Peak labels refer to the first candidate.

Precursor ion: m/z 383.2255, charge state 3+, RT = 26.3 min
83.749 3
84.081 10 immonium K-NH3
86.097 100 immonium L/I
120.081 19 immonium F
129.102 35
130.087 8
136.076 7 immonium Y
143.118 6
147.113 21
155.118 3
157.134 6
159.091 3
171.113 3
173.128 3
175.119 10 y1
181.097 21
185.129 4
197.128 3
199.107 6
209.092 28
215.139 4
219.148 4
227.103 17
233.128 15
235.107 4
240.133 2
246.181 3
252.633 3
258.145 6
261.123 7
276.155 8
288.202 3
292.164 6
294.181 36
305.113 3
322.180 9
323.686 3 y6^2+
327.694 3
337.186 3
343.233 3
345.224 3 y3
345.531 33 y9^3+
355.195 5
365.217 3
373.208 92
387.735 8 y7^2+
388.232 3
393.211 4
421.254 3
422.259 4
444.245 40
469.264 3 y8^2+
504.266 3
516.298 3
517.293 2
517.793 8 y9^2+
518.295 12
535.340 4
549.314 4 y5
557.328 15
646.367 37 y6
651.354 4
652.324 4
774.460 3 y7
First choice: LPYKPGFAVR - 0.99
Modifications: none; Precursor mass error: -0.3 ppm; Matched intensity: 33%; Cleavages seen: 7 of 9; Source protein: 5'-nucleotidase domain-containing protein 3 (PSYICH_LOCUS4398, A0A9P0G7T1); Species: Psylliodes chrysocephalus; Neutral mass: 1146.655 Da; Residues the ladder does not order: G6-F7, A8-V9

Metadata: This one is from Psylliodes chrysocephalus. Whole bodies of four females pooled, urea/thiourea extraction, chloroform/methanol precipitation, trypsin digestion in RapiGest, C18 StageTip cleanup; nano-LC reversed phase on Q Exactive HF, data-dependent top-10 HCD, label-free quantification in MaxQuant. Conditions of this sample: material: whole body, adult females (pool of 4). The digestion used trypsin. The spectra were recorded with HCD fragmentation.